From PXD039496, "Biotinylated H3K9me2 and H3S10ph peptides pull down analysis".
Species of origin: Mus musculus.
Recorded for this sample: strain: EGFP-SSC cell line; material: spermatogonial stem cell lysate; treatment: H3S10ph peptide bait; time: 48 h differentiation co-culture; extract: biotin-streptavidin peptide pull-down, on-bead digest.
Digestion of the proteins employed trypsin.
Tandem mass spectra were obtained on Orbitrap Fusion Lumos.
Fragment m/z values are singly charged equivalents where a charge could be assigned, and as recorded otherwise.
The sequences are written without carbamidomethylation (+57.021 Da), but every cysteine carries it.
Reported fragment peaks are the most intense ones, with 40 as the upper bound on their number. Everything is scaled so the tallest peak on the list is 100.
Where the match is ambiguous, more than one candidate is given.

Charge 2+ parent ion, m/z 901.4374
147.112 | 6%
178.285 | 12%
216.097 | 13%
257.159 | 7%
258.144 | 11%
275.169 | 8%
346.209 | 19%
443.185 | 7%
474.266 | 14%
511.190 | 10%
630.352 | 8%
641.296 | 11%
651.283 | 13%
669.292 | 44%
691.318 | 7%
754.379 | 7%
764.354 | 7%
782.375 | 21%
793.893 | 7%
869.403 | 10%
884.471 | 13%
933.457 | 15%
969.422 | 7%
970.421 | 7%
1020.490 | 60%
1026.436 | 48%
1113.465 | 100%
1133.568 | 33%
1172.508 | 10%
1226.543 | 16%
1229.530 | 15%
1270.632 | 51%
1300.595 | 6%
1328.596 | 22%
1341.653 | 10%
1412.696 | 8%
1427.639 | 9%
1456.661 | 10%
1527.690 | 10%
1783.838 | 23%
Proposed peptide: SQSSAAHISSSEGVQAQK (confident, 99%)
Molecular formula: C72H120N24O30
Monoisotopic mass: 1800.8602 Da
Mass error: +0.0 ppm
Intensity explained: 71%
Bonds covered: 13 of 17
Taxon: Mus musculus
Precursor neutral mass: 1800.860 Da
Specificity: one end was not made by the enzyme
Interpreted peaks: 147.112: y1; 216.097: b2; 257.159: y2-H2O; 258.144: y2-NH3; 275.169: y2; 346.209: y3; 443.185: b5-H2O; 474.266: y4; 630.352: y6; 641.296: a7; 651.283: b7-H2O; 669.292: b7; 754.379: a8; 764.354: b16^2; 782.375: b8; 793.893: y16^2; 869.403: b9; 933.457: y9; 1020.490: y10; 1026.436: b11-NH3; 1133.568: y11; 1172.508: b12; 1229.530: b13; 1270.632: y12; 1328.596: b14; 1341.653: y13; 1412.696: y14; 1456.661: b15; 1527.690: b16